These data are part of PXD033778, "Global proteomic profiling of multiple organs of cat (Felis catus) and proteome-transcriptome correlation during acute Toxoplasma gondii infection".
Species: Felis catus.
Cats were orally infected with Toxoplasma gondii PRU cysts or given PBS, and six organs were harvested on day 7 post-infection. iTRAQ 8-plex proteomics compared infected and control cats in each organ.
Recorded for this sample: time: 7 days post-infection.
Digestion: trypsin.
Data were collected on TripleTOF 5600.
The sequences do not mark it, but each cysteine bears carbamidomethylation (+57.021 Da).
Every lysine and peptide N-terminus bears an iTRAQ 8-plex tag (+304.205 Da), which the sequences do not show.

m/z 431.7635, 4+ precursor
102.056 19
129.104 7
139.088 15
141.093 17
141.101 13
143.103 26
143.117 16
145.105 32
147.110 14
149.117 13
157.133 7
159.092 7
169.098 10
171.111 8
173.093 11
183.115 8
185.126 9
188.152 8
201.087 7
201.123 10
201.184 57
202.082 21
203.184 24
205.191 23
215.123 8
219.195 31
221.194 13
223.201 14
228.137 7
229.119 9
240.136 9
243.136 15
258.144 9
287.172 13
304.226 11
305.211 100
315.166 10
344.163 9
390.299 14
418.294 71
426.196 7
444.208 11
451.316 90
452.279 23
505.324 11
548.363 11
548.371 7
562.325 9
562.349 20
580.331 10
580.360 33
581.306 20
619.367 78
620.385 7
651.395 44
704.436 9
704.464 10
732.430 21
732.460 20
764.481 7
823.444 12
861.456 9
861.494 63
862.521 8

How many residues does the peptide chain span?
Its length is 11 residues.

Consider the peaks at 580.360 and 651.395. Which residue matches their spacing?
For a gap of 71.035, the match is alanine (A), with residue mass 71.037.

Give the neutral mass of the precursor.
The expression (m/z − 1.00728) × 4 evaluates to 1723.025 Da.

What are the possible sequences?
ISGGLEVLAEK (0.99)

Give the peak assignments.
202.082,internal SGG
305.211,whole tag
315.166,internal SGGL
390.299,a1
418.294,b1
451.316,y1
505.324,b2
562.349,b3
580.360,y2
619.367,b4
651.395,y3
732.460,b5
764.481,y4
861.494,b6
862.521,precursor^2

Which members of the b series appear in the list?
b1, b2, b3, b4, b5 and b6.

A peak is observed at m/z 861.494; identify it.
Ion: b6. m/z: 861.494. Corresponds to the first 6 residues (ISGGLE), charge 1+.

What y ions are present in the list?
y1, y2, y3 and y4.